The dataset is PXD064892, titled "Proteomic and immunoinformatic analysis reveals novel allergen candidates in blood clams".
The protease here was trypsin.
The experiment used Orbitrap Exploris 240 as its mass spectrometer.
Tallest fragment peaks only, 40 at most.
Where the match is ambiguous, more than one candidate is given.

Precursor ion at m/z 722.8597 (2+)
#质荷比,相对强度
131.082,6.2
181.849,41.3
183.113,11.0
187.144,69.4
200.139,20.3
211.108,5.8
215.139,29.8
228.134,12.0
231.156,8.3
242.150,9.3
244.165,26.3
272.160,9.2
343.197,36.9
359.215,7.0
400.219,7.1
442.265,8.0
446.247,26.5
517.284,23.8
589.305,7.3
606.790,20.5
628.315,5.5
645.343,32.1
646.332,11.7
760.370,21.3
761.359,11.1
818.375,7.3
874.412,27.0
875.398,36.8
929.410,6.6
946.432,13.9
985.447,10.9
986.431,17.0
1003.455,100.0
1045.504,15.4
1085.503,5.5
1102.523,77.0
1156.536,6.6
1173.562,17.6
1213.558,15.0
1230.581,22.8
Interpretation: TLQVQND(+57.02)QASQR (leaning, 65%)
Observed mass: 1443.705 Da
Explained peaks: 187.14: a_2; 200.14: int(QV-CO); 215.14: b_2; 228.13: int(QV); 242.15: int(LQ); 343.20: b_3; 442.27: b_4; 589.31: y_5; 606.79: y_10-H2O(2+); 761.36: y_6; 875.40: y_7; 985.45: y_8-H2O; 986.43: y_8-NH3; 1003.46: y_8; 1085.50: y_9-NH3; 1102.52: y_9; 1213.56: y_10-NH3; 1230.58: y_10